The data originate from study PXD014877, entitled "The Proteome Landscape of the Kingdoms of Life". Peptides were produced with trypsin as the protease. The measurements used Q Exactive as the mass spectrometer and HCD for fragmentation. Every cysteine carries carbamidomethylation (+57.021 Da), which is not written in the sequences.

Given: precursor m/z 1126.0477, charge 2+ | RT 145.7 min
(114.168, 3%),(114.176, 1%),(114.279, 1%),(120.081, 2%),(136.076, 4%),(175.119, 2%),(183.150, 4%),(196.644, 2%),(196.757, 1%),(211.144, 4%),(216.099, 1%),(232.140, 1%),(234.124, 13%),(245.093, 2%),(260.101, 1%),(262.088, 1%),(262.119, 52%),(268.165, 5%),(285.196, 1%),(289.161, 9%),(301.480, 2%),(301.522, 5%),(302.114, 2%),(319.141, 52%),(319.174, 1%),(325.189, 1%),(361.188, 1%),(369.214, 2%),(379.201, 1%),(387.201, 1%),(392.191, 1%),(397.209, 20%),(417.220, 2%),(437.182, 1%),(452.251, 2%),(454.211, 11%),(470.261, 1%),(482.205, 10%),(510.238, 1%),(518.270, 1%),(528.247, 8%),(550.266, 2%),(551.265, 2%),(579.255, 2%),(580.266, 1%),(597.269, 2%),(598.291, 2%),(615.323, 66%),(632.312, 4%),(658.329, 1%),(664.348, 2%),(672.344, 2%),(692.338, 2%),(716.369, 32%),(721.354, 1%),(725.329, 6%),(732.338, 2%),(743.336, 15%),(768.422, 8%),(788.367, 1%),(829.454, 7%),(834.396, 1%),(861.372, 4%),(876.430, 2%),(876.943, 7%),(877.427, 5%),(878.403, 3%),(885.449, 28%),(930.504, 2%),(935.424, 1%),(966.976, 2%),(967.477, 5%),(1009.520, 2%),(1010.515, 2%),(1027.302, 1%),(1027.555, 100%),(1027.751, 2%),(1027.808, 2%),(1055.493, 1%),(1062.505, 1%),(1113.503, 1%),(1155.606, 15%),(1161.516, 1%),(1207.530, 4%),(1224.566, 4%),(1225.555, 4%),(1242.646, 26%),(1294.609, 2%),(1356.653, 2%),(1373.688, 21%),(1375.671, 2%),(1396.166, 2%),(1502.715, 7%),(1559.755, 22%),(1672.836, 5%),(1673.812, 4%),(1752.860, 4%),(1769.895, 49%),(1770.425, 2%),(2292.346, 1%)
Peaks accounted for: [(175.119, "y1+ +R"), (232.140, "y2+ +G"), (289.161, "y3+ +G"), (417.220, "y4+ +Q"), (518.270, "y5+ +T"), (615.323, "y6+ +P"), (716.369, "y7+ +T"), (829.454, "y8+ +L"), (930.504, "y9+ +T"), (1027.555, "y10+ +P"), (1155.606, "y11+ +Q"), (1242.646, "y12+ +S"), (1373.688, "y13+ +M"), (1559.755, "y15+ +GE"), (1672.836, "y16+ +L"), (1769.895, "y17+ +P"), (885.449, "y17++"), (966.976, "y18++ +Y"), (262.119, "b2+ +NF"), (319.141, "b3+ +G"), (482.205, "b4+ +Y"), (579.255, "b5+ +P"), (692.338, "b6+ +L"), (878.403, "b8+ +GE"), (598.291, "y6-NH3+"), (1356.653, "y13-NH3+"), (1752.860, "y17-NH3+"), (876.943, "y17-NH3++"), (245.093, "b2-NH3+"), (302.114, "b3-NH3+"), (732.338, "b7-NH3+"), (861.372, "b8-NH3+"), (234.124, "a2+"), (454.211, "a4+"), (551.265, "a5+"), (664.348, "a6+"), (183.150, "int PL-CO"), (211.144, "int PL"), (216.099, "int SQ"), (268.165, "int PLG"), (397.209, "int PLGE"), (528.247, "int PLGEM"), (120.081, "imm(F)"), (136.076, "imm(Y)")]
Potential peptides:
  NFGYPLGEMSQPTLTPTQGGR, very strong, 99%
Modifications: none
Formula: C98H151N27O32S
Monoisotopic mass: 2250.0739 Da
From protein: TGF-beta activated kinase 1 (MAP3K7) binding protein 1 (TAB1, A0A8V0YEZ7)
Organism: Gallus gallus
Measured neutral mass: 2250.081 Da
Order not fixed by the main ion series: N1-F2, G7-E8